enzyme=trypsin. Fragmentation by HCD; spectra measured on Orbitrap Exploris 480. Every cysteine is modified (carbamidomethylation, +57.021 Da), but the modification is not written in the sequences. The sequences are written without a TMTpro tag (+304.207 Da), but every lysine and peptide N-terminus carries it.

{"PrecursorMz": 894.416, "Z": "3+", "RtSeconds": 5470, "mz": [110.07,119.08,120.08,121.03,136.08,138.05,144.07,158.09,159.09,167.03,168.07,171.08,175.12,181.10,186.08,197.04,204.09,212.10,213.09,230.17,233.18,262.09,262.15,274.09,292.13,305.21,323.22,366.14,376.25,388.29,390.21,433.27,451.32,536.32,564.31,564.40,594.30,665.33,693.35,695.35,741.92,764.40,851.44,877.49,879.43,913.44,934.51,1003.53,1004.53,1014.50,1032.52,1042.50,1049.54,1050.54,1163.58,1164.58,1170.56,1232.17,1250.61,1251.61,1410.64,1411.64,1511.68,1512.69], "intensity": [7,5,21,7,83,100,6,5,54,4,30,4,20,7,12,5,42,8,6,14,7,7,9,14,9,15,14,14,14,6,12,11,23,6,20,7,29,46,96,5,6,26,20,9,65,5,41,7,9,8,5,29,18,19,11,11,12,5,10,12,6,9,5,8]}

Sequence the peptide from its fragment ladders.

The neutral mass is 2680.226 Da for the 3+ precursor at m/z 894.416.

y series from the C-terminal end, starting value H2O + H+ (19.018):
y1 175.12: +156.10 = R
y2 262.15: +87.03 = S
y3 390.21: +128.06 = Q
y5 594.30: +204.09 = a gap (could be F + G, in either order)
y6 665.33: +71.03 = A
y7 764.40: +99.07 = V
y8 877.49: +113.09 = L/I
y9 934.51: +57.02 = G
y10 1049.54: +115.03 = tentatively D
y11 1163.58: +114.04 = N
y12 1250.61: +87.03 = S
y13 1410.64: +160.03 = C(+57.02)
y14 1511.68: +101.04 = T
How far from the last y ion to MH+? 1169.55 = a stretch of undetermined residues

b fragments, read from the N-terminus, starting with one proton (1.007):
b1 376.25: +375.24 = A with the terminal +304.21
b2 433.27: +57.02 = G
b3 564.31: +131.04 = M
b4 693.35: +129.04 = E
b5 879.43: +186.08 = W
b6 1042.50: +163.07 = Y
b7 1170.56: +128.06 = Q

Together the steps give AGMEWYQTCSN[115.03 Da]GLVA[204.09 Da]QSR, with each open stretch written as its mass. Each L may be isoleucine.

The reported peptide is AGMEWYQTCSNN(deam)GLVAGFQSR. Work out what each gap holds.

The gap of 115.03 is N(deam), calculated 115.027.
The gap of 204.09 is GF, calculated 204.090.
The peptide's calculated mass is 2680.233 Da.

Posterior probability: 99%
Matched peaks: imm. F = 120.08; imm. Y = 136.08; y1-NH3 = 158.09; imm. W = 159.09; y1 = 175.12; internal-TC = 262.09; y2 = 262.15; internal-YQ = 292.13; whole tag = 305.21; b1 = 376.25; y3 = 390.21; b2 = 433.27; a3 = 536.32; b3 = 564.31; y5 = 594.30; y6 = 665.33; b4 = 693.35; y7 = 764.40; a5 = 851.44; y8 = 877.49; b5 = 879.43; y9 = 934.51; a6 = 1014.50; b6 = 1042.50; y10 = 1049.54; y10 M+1 = 1050.54; y11 = 1163.58; y11 M+1 = 1164.58; b7 = 1170.56; y12 = 1250.61; y12 M+1 = 1251.61; y13 = 1410.64; y13 M+1 = 1411.64; y14 = 1511.68; y14 M+1 = 1512.69